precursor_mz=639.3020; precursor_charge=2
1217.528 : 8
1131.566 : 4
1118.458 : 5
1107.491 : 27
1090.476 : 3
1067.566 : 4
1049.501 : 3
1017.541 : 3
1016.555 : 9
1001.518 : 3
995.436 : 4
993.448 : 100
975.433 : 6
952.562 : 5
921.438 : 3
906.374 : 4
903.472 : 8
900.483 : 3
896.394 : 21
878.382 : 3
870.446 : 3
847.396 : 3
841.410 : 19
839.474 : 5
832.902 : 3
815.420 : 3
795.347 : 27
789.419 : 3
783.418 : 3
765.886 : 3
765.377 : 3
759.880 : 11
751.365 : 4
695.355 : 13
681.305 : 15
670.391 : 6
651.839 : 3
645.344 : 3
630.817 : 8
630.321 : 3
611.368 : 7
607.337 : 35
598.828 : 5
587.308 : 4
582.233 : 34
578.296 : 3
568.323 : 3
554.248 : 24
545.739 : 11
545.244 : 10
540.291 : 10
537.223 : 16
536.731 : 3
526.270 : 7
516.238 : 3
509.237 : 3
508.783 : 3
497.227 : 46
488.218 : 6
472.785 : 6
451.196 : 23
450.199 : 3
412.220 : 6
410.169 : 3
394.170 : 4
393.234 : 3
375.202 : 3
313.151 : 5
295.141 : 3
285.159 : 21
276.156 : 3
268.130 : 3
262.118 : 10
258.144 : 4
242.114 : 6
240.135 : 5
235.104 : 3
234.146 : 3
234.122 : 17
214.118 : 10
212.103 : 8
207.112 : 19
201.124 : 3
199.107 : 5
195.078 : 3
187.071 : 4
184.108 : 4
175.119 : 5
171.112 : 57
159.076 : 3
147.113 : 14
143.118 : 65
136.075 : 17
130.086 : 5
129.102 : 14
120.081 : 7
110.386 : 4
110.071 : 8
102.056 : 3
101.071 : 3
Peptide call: AVNPTNVMGC(cam)SK (confidence 99%)
Mods: carbamidomethylation on C10 | Share of listed intensity explained: 58%
Peak identities: y1-H2O at 129.102 | y1-NH3 at 130.086 | a2 at 143.118 | y1 at 147.113 | b2 at 171.112 | internal NP-CO at 184.108 | internal PT at 199.107 | internal NP at 212.103 | internal VN at 214.118 | y2 at 234.146 | b3-NH3 at 268.130 | b3 at 285.159 | internal NPT-H2O at 295.141 | internal NPT at 313.151 | internal VNPT at 412.220 | y4 at 451.196 | y9-H2O++ at 488.218 | y9++ at 497.227 | y10-H2O++ at 545.244 | y10-NH3++ at 545.739 | y10++ at 554.248 | y5 at 582.233 | y6 at 681.305 | y7 at 795.347 | y8-H2O at 878.382 | y8 at 896.394 | y9-H2O at 975.433 | y9 at 993.448 | y10 at 1107.491
Likely co-fragmented peptide: NFINRPM(ox)LEK/2 at m/z 639.34, with b2 at 262.118 | y2 at 276.156 | b3 at 375.202 | b5 at 645.344 | y7 at 903.472 | y8 at 1016.555 | b9 at 1131.566

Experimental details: Proteolysis was carried out with trypsin. Peptides were fragmented with HCD and the spectra were recorded on Orbitrap Exploris 480.